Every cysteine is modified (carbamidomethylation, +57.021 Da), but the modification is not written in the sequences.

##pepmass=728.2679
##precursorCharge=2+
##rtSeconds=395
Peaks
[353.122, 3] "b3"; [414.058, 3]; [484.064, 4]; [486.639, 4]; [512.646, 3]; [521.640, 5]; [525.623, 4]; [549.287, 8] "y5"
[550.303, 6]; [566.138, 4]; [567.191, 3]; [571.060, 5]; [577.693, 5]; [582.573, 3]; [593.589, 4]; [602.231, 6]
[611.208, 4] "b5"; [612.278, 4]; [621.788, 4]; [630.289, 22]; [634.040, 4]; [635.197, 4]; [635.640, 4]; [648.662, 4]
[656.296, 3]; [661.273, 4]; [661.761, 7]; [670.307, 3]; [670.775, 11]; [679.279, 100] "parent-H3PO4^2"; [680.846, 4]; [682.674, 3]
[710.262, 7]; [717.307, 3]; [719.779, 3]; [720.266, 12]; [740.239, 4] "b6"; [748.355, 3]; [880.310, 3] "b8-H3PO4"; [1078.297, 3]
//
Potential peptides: {"GKS(+79.97)EEES(+79.97)AETTK": 0.85}
Formula: C51H88N14O31P2
Bond coverage: 4 of 11
Protein's organism: Homo sapiens
Neutral mass: 1454.521 Da

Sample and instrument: The sample was sourced from Homo sapiens. Experimental condition: strain: HEK293T; material: cell lysate; extract: TiO2 phosphopeptide enrichment. The digestion used trypsin.